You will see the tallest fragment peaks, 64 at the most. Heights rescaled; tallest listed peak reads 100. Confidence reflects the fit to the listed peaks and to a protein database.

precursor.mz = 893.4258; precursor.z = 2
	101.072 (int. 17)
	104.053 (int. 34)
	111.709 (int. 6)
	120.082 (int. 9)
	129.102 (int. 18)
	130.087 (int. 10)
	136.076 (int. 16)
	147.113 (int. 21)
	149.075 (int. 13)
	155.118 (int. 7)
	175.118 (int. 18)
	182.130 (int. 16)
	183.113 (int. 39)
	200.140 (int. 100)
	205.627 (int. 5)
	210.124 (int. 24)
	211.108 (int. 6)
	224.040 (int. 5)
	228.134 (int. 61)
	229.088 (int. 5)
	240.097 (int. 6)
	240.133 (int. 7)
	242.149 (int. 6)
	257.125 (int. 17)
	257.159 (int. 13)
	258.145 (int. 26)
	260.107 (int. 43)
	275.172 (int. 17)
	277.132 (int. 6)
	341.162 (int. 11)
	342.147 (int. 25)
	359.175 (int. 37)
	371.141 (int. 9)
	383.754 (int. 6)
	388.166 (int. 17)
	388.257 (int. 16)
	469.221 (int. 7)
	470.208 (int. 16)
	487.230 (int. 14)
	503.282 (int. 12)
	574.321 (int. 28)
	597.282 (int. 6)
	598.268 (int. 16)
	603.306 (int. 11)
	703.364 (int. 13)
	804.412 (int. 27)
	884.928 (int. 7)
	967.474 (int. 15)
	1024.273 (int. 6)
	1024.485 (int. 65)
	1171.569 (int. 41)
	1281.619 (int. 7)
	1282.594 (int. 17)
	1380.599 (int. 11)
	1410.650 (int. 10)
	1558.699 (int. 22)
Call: QVMQQFGYTEADLQK 0.99
Molecular formula: C78H120N20O26S
Error: -1.8 ppm
Bond coverage: 13 of 14
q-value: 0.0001
Neutral mass: 1784.837 Da
Order not shown by the fragments: Q1-V2
Fragment matches: a1 at 101.072, M immonium at 104.053, F immonium at 120.082, y1-H2O at 129.102, y1-NH3 at 130.087, Y immonium at 136.076, y1 at 147.113, a2 at 200.140, b2-H2O at 210.124, b2-NH3 at 211.108, b2 at 228.134, int(LQ) at 242.149, int(QQ) at 257.125, y2-H2O at 257.159, y2-NH3 at 258.145, int(MQ) at 260.107, y2 at 275.172, b3-H2O at 341.162, b3-NH3 at 342.147, b3 at 359.175, int(MQQ) at 388.166, y3 at 388.257, b4-H2O at 469.221, b4-NH3 at 470.208, b4 at 487.230, y4 at 503.282, y5 at 574.321, b5-H2O at 597.282, b5-NH3 at 598.268, y6 at 703.364, y7 at 804.412, y8 at 967.474, y9 at 1024.485, y10 at 1171.569, y11-H2O at 1281.619, y11-NH3 at 1282.594, b12-H2O at 1380.599, y12-NH3 at 1410.650

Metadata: Organism(s): Bacillus subtilis subsp. subtilis str. 168. Cleavage enzyme: trypsin. Acquired on Q Exactive.